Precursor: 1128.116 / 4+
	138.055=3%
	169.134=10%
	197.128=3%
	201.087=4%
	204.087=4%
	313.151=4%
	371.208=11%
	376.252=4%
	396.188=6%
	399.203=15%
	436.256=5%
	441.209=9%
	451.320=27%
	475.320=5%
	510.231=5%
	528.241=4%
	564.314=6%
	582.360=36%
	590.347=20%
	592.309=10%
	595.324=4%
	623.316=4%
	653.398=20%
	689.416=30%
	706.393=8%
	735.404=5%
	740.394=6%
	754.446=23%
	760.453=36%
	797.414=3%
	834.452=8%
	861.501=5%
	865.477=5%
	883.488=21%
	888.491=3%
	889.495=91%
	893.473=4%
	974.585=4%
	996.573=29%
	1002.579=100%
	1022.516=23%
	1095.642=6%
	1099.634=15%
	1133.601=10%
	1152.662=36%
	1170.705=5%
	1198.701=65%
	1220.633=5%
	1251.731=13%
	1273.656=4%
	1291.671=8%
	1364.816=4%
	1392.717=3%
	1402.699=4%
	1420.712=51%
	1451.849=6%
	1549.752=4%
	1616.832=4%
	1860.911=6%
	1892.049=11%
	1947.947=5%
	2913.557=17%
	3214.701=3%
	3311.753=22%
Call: [TMTpro]-AVDVAELPVPPGFPPIQGLESAEPSQQSLVGVLETAMK[TMTpro]
Certainty: confident
Molecular formula: C191[13C]14H332N44[15N]4O62S
Explained intensity: 77%
From protein: Coiled-coil and C2 domain-containing protein 1A (Cc2d1a, Q66HA5)
Location: 389-426
Organism: Rattus norvegicus
Observed mass: 4508.435 Da
Order not shown by the fragments: P11-F13, P14-E23, P24-Q27
Fragment matches:
- int(PV-CO), 169.134
- int(PV), 197.128
- int(AE), 201.087
- int(PSQ), 313.151
- b1, 376.252
- int(PPGF), 399.203
- int(PPIQ), 436.256
- int(PSQQ), 441.209
- y1, 451.320
- b2, 475.320
- int(PSQQS), 528.241
- y2, 582.360
- b3, 590.347
- int(PVPPGF), 595.324
- y3, 653.398
- b4, 689.416
- y4, 754.446
- b5, 760.453
- a6, 861.501
- y5-H2O, 865.477
- y5, 883.488
- b6, 889.495
- a7, 974.585
- y6, 996.573
- b7, 1002.579
- y7, 1095.642
- b8, 1099.634
- y8, 1152.662
- a9, 1170.705
- b9, 1198.701
- y9, 1251.731
- y10, 1364.816
- y11, 1451.849
- y15, 1892.049
- y25, 2913.557
- y28, 3214.701
- y29, 3311.753

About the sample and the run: Taxon: Rattus norvegicus. Conditions of this sample: material: hippocampus; time: aged (70 weeks old at start); tmt mix: ethanol gavage and water gavage rats; fraction: 4. Proteins were cut into peptides with trypsin. Instrument = Q Exactive HF.